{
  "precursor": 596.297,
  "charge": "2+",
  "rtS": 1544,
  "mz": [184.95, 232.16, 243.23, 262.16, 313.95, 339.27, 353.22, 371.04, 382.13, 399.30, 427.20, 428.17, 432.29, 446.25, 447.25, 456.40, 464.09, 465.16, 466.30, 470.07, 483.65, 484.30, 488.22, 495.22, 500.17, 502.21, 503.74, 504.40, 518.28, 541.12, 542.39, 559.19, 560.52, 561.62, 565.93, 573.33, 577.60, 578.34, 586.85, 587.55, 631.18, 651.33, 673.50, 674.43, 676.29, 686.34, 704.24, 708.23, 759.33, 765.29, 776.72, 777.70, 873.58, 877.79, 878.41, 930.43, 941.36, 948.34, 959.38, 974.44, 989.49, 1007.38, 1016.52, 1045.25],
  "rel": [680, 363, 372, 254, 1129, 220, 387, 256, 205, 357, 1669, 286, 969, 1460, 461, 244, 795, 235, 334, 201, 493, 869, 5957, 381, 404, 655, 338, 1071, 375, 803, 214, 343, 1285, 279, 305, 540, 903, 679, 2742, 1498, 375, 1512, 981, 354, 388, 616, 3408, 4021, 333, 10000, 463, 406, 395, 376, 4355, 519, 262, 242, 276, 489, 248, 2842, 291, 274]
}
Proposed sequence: ALELGGYPEDK
ID confidence: 99%
PTMs: none; Molecular formula: C53H82N12O19; Explained intensity: 68%
Assignments:
262.16 → y2
488.22 → y4
651.33 → y5
708.23 → y6
765.29 → y7
878.41 → y8
1007.38 → y9
504.40 → y9++
560.52 → y10++
184.95 → b2
313.95 → b3
427.20 → b4
484.30 → b5
541.12 → b6
704.24 → b7
930.43 → b9
470.07 → y4-H2O
989.49 → y9-H2O
466.30 → b5-H2O
686.34 → b7-H2O
399.30 → a4
587.55 → prec-H2O++
428.17 → b4 isotope

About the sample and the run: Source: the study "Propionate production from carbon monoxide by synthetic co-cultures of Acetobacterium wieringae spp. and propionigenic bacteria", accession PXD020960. Organisms in this study: Acetobacterium wieringae and Anaerotignum neopropionicum DSM 3847. Cell pellets lysed in SDS buffer with sonication; 60 µg protein run shortly on SDS-PAGE, lane cut into four slices, reduced, alkylated, in-gel trypsin digested, C18 cleanup; nanoLC C18 reversed phase, LTQ-Orbitrap XL positive mode, data-dependent CID MS/MS, label-free quantitation. Sample details: strain: Acetobacterium wieringae strain JM + Anaerotignum neopropionicum DSM 3847; material: cell pellet; treatment: carbon monoxide with 20 mM acetate; medium: basal medium with 1 mM formate, 0.1 g/L yeast extract, 20 mM acetate, CO/N2/CO2 (50:30:20) headspace; time: day 15; extract: SDS lysate, in-gel trypsin digest; fraction: gel slice 2. Digest: trypsin. Fragmentation was done with CID. The fragment scans are low resolution (about ±0.5 m/z).